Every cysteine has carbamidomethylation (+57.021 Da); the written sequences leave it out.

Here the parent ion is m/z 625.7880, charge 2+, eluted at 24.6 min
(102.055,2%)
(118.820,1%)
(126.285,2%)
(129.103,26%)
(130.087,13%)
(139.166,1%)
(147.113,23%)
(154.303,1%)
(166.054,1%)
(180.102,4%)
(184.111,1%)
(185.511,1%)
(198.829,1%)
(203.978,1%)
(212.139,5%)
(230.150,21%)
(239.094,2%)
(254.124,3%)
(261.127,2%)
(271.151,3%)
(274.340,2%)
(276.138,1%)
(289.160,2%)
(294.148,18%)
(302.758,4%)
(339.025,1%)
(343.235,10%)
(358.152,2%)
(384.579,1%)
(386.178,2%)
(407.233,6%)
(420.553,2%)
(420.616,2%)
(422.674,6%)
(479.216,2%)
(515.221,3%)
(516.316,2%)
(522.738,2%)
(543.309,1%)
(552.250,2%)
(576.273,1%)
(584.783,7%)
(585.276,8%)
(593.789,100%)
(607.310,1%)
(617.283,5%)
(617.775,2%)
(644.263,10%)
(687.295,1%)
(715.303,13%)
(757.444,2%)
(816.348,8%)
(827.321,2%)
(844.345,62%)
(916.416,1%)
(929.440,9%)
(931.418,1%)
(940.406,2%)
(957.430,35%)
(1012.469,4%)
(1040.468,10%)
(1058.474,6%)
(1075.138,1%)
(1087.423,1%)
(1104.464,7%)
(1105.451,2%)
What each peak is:
m/z 147.113: y1 +K
m/z 294.148: y2 +M[+15.9949]
m/z 407.233: y3 +L
m/z 607.310: y5 +AE
m/z 271.151: b2 +NR
m/z 386.178: b3 +D
m/z 515.221: b4 +E
m/z 644.263: b5 +E
m/z 715.303: b6 +A
m/z 358.152: b6++
m/z 844.345: b7 +E
m/z 422.674: b7++
m/z 957.430: b8 +L
m/z 479.216: b8++
m/z 1104.464: b9 +M[+15.9949]
m/z 129.103: y1-H2O
m/z 130.087: y1-NH3
m/z 230.150: y2-CH4SO
m/z 276.138: y2-H2O
m/z 343.235: y3-CH4SO
m/z 254.124: b2-NH3
m/z 827.321: b7-NH3
m/z 940.406: b8-NH3
m/z 1040.468: b9-CH4SO
m/z 816.348: a7
m/z 593.789: prec-CH4SO++
m/z 261.127: int. LM[+15.9949]
m/z 102.055: imm E
Proposed peptides:
- NRDEEAELM[+15.9949]K	99%
Mods: oxidation on M9 | Precursor error: +0.5 ppm | Share of listed intensity explained: 80% | Bonds covered: 8 of 9 | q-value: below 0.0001 | Protein's organism: Drosophila melanogaster | Order not fixed by the main ion series: N1-R2

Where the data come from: The sample comes from Drosophila melanogaster. The enzyme used for digestion was trypsin. These are HCD spectra acquired on Q Exactive HF.